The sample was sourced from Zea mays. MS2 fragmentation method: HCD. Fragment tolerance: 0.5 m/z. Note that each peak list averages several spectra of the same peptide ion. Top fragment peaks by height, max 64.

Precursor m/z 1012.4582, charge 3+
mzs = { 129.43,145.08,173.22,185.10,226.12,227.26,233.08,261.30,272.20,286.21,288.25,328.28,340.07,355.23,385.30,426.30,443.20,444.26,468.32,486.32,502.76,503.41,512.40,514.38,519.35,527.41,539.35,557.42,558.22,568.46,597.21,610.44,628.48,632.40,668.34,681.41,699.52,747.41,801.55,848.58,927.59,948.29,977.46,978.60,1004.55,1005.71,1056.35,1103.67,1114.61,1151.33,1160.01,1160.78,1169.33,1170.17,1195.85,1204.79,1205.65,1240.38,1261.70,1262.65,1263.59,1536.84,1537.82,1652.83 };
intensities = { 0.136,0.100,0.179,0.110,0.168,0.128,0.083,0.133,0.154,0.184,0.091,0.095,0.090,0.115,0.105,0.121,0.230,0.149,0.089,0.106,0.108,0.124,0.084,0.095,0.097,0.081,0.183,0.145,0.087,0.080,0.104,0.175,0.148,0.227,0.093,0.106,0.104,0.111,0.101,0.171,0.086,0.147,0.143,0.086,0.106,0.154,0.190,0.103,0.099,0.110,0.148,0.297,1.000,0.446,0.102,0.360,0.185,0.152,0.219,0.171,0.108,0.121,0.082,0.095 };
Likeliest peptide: TALAEAAAPETDATADTSSFHETDLEENK 0.99
Share of listed intensity explained: 52%
Bond coverage: 18 of 28
Order taken from the database: T1-A2, A4-E5, P9-E10, A13-D16, T17-S19, N28-K29
Fragment assignments:
- 173.22: b2
- 261.30: y2
- 286.21: b3
- 468.32: b5-H2O
- 486.32: b5
- 519.35: y4
- 539.35: b6-H2O
- 557.42: b6
- 610.44: b7-H2O
- 628.48: b7
- 632.40: y5
- 681.41: b8-H2O
- 699.52: b8
- 747.41: y6
- 848.58: y7
- 948.29: y17^2+
- 977.46: y8
- 978.60: y8 M+1
- 1005.71: y18^2+
- 1056.35: y19^2+
- 1114.61: y9
- 1169.33: y21^2+
- 1204.79: y22^2+
- 1240.38: y23^2+
- 1261.70: y10
- 1262.65: y10 M+1
- 1536.84: y13
- 1537.82: y13 M+1